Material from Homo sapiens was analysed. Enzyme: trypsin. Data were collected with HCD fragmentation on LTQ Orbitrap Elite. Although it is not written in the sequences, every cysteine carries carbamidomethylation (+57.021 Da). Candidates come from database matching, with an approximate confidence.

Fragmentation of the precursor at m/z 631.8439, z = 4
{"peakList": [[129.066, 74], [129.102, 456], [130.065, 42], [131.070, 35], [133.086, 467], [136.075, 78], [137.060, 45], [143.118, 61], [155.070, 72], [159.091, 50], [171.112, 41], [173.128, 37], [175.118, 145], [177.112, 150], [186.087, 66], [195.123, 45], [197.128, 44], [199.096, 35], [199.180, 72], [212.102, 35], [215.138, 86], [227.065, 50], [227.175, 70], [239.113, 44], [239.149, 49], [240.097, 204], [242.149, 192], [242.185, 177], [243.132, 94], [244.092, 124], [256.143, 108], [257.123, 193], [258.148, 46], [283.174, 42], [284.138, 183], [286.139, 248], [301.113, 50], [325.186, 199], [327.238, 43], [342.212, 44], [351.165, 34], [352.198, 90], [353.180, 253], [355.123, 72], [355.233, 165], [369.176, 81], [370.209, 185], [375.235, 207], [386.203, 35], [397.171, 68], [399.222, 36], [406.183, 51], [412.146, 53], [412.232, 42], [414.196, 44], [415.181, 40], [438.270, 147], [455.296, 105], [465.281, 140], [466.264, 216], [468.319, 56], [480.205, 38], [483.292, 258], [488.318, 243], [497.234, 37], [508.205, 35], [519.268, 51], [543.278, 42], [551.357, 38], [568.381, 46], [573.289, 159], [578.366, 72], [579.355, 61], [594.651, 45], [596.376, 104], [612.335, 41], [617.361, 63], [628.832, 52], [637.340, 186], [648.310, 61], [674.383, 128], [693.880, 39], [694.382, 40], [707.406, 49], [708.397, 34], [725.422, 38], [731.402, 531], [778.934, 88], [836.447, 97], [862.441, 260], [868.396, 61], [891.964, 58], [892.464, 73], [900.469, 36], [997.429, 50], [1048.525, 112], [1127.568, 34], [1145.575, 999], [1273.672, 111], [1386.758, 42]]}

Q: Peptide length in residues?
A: 23 residues.

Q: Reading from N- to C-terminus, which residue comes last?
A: Arginine (R).

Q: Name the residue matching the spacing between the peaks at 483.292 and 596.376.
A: The gap equals 113.084 and corresponds to leucine or isoleucine (L/I), which has a residue mass of 113.084.

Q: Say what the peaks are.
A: 175.118: y1, 375.235: y3, 488.318: y4, 617.361: y5, 674.383: y6, 731.402: y7, 862.441: y8, 1048.525: y9, 1145.575: y10, 573.289: y10^2, 1273.672: y11, 637.340: y11^2, 1386.758: y12, 693.880: y12^2, 778.934: y14^2, 836.447: y15^2, 900.469: y16^2, 186.087: b2, 257.123: b3, 370.209: b4, 483.292: b5, 596.376: b6, 725.422: b7, 1127.568: y10-H2O, 628.832: y11-NH3^2, 891.964: y16-NH3^2, 239.113: b3-H2O, 240.097: b3-NH3, 352.198: b4-H2O, 353.180: b4-NH3, 465.281: b5-H2O, 466.264: b5-NH3, 578.366: b6-H2O, 579.355: b6-NH3, 707.406: b7-H2O, 708.397: b7-NH3, 342.212: a4, 455.296: a5, 568.381: a6, 129.066: GA internal, 143.118: GI-CO internal, 171.112: GI internal, 199.180: LL-CO internal, 215.138: LE-CO internal, 227.175: LL internal, 242.149: GAL internal, 242.185: IK internal, 243.132: LE internal, 244.092: QD internal, 256.143: PW-CO internal, 284.138: PW internal, 286.139: DGI internal, 301.113: QDG internal, 355.233: GALL internal, 399.222: DGII internal, 412.232: KPW internal, 414.196: QDGI internal, 415.181: PWM internal, 543.278: KPWM internal, 159.091: imm(W), 694.382: y12^2 isotope, 892.464: y16-NH3^2 isotope

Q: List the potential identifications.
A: QGALLLEQDGIIKPWMGGEISLR
How sure: 0.99
Alternatives: -

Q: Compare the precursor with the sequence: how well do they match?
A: The error is -2.2 ppm relative to the theoretical m/z of 631.8453.

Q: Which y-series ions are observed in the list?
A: y1, y3, y4, y5, y6, y7, y8, y9, y10, y11, y12, y14, y15 and y16.